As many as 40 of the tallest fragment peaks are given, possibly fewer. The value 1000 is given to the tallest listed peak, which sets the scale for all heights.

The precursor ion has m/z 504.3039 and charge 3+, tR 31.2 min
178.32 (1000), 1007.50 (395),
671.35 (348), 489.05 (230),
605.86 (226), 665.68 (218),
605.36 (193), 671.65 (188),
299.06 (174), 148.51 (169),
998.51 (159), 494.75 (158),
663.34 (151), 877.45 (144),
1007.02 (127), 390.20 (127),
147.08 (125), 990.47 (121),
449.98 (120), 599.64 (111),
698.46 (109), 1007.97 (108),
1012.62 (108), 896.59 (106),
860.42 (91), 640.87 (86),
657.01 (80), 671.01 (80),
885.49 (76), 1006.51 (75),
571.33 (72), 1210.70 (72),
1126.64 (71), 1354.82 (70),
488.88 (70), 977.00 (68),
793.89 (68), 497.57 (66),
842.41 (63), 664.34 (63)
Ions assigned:
- 605.36: z11(2+)
- 605.86: z11(2+) M+1
- 640.87: z12(2+)
- 698.46: c7
- 885.49: z8
- 896.59: c9
- 1126.64: c11
Suggested sequence: TIAKPVAVVDDKVR
Certainty: strong
Alternative assignments: -
PTMs: none | Molecular formula: C67H119N19O20 | Theoretical neutral mass: 1509.8879 Da | Mass error: +1.3 ppm | Explained intensity: 14% | Bond coverage: 6 of 13 | Neutral mass: 1509.890 Da

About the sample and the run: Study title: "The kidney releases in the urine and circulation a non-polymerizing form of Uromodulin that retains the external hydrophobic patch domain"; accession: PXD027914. Conditions of this sample: organism: Homo sapiens; method: Orbitrap Fusion Lumos, trypsin digest, EThcD. Protein cleavage by trypsin. Method used for fragmentation: EThcD.